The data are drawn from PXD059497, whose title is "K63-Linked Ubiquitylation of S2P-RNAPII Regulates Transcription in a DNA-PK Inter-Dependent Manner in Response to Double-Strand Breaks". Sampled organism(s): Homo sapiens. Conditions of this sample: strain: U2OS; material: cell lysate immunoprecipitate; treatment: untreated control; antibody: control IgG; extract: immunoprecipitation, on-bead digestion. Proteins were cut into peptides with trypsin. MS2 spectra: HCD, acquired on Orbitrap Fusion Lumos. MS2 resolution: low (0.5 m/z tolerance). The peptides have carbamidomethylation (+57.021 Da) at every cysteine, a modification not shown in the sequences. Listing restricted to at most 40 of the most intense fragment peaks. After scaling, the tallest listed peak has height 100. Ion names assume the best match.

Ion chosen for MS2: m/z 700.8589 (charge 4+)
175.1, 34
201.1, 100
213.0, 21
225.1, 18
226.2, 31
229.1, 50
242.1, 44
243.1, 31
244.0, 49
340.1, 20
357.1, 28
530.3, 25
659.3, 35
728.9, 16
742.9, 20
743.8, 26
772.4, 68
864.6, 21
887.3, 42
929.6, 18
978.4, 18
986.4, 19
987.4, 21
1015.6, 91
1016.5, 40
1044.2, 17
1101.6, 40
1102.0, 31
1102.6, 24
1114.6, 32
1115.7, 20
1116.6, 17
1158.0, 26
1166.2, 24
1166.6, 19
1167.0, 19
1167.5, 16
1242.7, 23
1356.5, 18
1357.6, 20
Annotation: 175.1: y1 +R, 530.3: y4 +NQL, 659.3: y5 +E, 772.4: y6 +L, 887.3: y7 +D, 1015.6: y8 +Q, 1114.6: y9 +V, 1242.7: y10 +K, 1356.5: y11 +N, 742.9: y12²⁺ +K, 929.6: y15²⁺ +MEL, 986.4: y16²⁺ +N, 1101.6: y18²⁺ +TE, 1166.2: y19²⁺ +E, 242.1: b2 +IQ, 357.1: b3 +D, 225.1: b2-NH3, 340.1: b3-NH3, 1016.5: y8 13C, 1115.7: y9 13C
Sequences that fit: {"IQDLETENMELKNKVQDLENQLR": "99%"}
Mods: none
Formula: C117H198N34O43S
Theoretical neutral mass: 2799.4073 Da
Cleavages seen: 16 of 22
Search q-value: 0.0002
From protein: PTB domain-containing engulfment adapter protein 1 (GULP1, Q9UBP9)
Protein's organism: Homo sapiens
Stretches of unproven order: I1-Q2, T6-E7, M9-L11, N20-L22